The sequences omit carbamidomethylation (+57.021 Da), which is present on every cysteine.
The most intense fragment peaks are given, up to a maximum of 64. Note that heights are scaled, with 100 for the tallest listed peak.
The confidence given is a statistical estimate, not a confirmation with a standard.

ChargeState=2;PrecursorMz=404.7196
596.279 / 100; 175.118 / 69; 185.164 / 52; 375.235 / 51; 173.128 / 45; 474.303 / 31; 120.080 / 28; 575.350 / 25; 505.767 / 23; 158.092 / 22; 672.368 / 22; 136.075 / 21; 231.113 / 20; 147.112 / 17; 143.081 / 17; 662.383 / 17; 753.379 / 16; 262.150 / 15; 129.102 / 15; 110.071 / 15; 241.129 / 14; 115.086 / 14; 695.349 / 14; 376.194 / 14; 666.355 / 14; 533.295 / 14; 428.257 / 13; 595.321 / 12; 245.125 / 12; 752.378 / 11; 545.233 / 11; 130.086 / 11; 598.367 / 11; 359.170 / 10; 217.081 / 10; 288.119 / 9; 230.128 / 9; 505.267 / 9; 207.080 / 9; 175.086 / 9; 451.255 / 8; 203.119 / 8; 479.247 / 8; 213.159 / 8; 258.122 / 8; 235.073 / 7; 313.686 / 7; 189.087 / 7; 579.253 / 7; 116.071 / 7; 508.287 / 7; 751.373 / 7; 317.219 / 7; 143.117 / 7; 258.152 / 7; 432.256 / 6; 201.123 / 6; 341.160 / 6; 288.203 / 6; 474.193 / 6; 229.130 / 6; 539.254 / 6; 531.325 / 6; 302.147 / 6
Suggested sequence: LVGYGGSR
Assignment confidence: 0.99
Mods: none; Bonds covered: 6 of 7; From protein: Medium/long-chain-fatty-acid--[acyl-carrier-protein] ligase FadD10 (fadD10, P9WQ55); Position in protein: 290-297; Organism: Mycobacterium tuberculosis; Residues the ladder does not order: none
Peak annotations: imm Y (136.075); y1-NH3 (158.092); y1 (175.118); a2 (185.164); b2 (213.159); y2-NH3 (245.125); y2 (262.150); y3-NH3 (302.147); y4-NH3 (359.170); y4 (376.194); y5 (539.254); y6-NH3 (579.253); y6 (596.279); y7 (695.349)
Apparently also in the isolation window: M[Oxidation]STVLSR [z=2] - b2 (235.073); y3 (375.235); y4 (474.303); y5 (575.350); y6 (662.383)

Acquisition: Species of origin: Mycobacterium tuberculosis H37Rv. The sample was digested using trypsin. The instrument in this experiment was Orbitrap Eclipse.